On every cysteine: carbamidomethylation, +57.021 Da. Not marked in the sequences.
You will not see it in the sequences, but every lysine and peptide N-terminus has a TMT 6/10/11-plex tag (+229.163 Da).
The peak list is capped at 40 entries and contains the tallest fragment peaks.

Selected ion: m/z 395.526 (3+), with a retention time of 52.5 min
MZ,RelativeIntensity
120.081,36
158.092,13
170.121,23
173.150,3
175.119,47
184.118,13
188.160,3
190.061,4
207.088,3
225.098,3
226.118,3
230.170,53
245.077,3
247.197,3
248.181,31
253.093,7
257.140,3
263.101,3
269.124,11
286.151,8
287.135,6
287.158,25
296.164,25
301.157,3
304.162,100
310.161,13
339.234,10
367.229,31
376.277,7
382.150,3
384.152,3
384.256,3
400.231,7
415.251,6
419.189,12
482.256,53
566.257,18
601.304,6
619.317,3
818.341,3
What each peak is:
Imm-F 120.081
y1-NH3 158.092
y1 175.119
b1^2 184.118
internal DH-CO 225.098
cleaved tag 230.170
internal DE 245.077
internal DH 253.093
internal FD 263.101
y2-H2O 286.151
y2-NH3 287.135
b3-H2O^2 301.157
y2 304.162
b3^2 310.161
a1 339.234
b1 367.229
y3 419.189
b2 482.256
y4 566.257
b3-H2O 601.304
b3 619.317
y6 818.341
Peptide matches: {"HDHFDER": "near certain"}
PTMs: only the fixed ones
Chemical formula: C48[13C]4H74N15[15N]O16
Measured neutral mass: 1183.556 Da

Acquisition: Taxonomy: Homo sapiens. Sample details: material: lung tissue; clinical group: never-smoker lung adenocarcinoma without EGFR or ALK alteration; extract: tryptic peptides, high-pH reversed-phase fraction, global proteome; fraction: 2. The protein sample was treated with trypsin for digestion. Fragmentation was carried out by HCD, with Q Exactive as the instrument.